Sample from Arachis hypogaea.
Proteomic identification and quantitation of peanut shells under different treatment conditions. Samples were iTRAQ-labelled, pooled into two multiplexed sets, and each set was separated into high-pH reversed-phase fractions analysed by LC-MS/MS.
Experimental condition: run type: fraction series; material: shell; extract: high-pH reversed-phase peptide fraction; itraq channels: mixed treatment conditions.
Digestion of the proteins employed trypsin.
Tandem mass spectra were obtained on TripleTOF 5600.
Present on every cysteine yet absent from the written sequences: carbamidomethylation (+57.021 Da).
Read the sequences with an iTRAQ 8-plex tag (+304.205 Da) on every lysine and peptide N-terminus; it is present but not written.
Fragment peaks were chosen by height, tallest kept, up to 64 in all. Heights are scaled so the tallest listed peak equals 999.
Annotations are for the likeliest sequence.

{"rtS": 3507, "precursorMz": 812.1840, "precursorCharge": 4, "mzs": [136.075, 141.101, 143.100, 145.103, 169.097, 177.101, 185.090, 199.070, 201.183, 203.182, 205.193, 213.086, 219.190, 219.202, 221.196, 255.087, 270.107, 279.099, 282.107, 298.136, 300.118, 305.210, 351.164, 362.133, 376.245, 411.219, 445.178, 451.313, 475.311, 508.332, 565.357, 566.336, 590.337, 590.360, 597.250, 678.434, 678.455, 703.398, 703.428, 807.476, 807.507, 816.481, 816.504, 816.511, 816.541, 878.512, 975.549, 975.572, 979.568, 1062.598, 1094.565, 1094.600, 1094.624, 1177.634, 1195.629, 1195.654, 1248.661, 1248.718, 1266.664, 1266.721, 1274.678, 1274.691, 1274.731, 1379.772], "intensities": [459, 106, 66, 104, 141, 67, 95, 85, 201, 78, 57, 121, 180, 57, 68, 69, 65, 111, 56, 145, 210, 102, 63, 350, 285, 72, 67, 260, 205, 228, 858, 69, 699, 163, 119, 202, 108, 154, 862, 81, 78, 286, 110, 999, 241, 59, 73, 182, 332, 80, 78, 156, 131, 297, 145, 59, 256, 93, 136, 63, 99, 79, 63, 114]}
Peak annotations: 451.313 (y(1) +K) | 508.332 (y(2) +G) | 565.357 (y(3) +G) | 678.455 (y(4) +L) | 807.476 (y(5) +E) | 878.512 (y(6) +A) | 975.572 (y(7) +P) | 1062.598 (y(8) +S) | 1177.634 (y(9) +D) | 1274.691 (y(10) +P) | 376.245 (b(1) +A) | 475.311 (b(2) +V) | 590.337 (b(3) +D) | 703.428 (b(4) +L) | 816.511 (b(5) +L) | 979.568 (b(6) +Y) | 1094.600 (b(7) +D) | 1195.654 (b(8) +T) | 1266.664 (b(9) +A) | 1379.772 (b(10) +L) | 1248.661 (b(9)-18) | 141.101 (int(PA-28)) | 169.097 (int(PA)) | 185.090 (int(SP)) | 213.086 (int(PD)) | 282.107 (int(PDS-18)) | 298.136 (int(PAE)) | 300.118 (int(PDS)) | 411.219 (int(PAEL)) | 597.250 (int(PDSPAE)) | 136.075 (Y immonium) | 305.210 (cleaved tag)
Likeliest peptide: AVDLLYDTALISSGFTPDSPAELGGK, almost certain
Mods: only the fixed ones
Molecular formula: C132[13C]14H233N33[15N]2O47
Calculated monoisotopic mass: 3244.7328 Da
Matched intensity: 68%
Cleavages seen: 20 of 25
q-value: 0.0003